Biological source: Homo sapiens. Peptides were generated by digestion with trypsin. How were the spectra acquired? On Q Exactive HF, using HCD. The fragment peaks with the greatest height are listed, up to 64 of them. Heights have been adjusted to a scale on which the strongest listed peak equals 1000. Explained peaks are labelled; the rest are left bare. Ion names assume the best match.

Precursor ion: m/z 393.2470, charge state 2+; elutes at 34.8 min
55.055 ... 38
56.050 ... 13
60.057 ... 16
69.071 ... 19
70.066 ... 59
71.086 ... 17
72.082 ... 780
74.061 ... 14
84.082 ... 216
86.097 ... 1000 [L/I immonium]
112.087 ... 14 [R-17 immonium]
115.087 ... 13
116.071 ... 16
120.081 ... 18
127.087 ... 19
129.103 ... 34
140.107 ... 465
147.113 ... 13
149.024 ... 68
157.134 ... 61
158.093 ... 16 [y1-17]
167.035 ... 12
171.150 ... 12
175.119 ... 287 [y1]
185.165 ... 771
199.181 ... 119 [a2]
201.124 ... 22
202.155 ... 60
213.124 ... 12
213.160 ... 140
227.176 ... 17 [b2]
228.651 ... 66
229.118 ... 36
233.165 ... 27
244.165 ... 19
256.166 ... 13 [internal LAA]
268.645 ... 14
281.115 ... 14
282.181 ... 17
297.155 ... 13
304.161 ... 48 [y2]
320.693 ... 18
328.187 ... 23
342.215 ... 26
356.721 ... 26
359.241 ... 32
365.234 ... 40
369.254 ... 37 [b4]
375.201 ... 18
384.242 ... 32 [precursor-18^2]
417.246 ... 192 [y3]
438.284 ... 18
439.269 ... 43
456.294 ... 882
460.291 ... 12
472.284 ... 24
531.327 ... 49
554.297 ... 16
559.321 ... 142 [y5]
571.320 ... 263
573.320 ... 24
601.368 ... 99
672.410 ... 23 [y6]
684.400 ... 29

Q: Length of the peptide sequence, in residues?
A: 7 residues long.

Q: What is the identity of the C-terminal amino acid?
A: Arginine (R)

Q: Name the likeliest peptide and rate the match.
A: LLAALER
Confidence: 0.85
Also possible: LIAELAR, probability 0.10

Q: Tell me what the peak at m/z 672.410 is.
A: m/z 672.410 corresponds to y6, i.e. the last 6 residues (LAALER), charge 1+.